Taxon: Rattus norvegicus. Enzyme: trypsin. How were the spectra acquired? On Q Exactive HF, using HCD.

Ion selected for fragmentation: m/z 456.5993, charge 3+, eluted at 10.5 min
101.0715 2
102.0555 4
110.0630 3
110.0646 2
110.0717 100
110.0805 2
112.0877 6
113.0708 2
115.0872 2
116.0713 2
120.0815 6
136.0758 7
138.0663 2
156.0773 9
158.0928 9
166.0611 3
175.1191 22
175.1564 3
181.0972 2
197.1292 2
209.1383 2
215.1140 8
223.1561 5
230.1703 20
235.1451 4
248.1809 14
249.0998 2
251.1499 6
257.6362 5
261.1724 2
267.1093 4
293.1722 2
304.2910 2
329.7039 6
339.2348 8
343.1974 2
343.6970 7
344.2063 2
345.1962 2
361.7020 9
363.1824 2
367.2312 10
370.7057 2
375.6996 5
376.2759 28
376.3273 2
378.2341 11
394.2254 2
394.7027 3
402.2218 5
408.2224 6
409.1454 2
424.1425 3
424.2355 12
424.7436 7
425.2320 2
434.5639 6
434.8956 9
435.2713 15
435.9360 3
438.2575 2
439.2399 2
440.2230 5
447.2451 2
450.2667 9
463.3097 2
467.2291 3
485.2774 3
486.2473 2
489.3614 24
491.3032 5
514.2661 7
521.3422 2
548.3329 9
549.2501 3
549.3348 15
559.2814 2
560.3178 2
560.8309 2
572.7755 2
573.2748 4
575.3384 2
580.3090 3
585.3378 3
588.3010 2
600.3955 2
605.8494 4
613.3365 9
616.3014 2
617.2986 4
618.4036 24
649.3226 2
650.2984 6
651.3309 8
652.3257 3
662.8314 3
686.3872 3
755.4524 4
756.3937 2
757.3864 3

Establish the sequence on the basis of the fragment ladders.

Precursor (3+) at m/z 456.5993: neutral mass 1366.776 Da.

Beginning at water plus a proton (19.018), read the y ions from the C-terminus:
y1 376.2759: +357.2581 = K(+229.16)
y2 489.3614: +113.0855 = L/I
y3 618.4036: +129.0422 = E
Going from the last y ion to the whole peptide (MH+): 749.38 = a stretch of undetermined residues

Start at 1.007 (a proton) and follow the b series from the N-terminus:
b1 367.2312: +366.2239 = H with the terminal +229.16
b2 514.2661: +147.0349 = M(+15.99)
b3 613.3365: +99.0704 = V

The complement of y 618.4036 lies 137.05 from b 613.3365: H

Spectrum assigned to (tmt)-HM(ox)VHEIK(tmt) (calc. 1366.780 Da). The ladders do not distinguish L from I.

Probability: 0.90
Peak identities: y1 (376.2759) | y2 (489.3614) | y3 (618.4036) | y4^2 (378.2341) | b1 (367.2312) | b2 (514.2661) | b2^2 (257.6362) | b3 (613.3365) | b4^2 (375.6996) | b5^2 (440.2230) | y3-H2O (600.3955) | b2-CH4SO (450.2667) | b3-CH4SO (549.3348) | a1 (339.2348) | a3 (585.3378) | p-CH4SO^3 (435.2713) | imm E (102.0555) | imm H (110.0717) | whole tag (230.1703)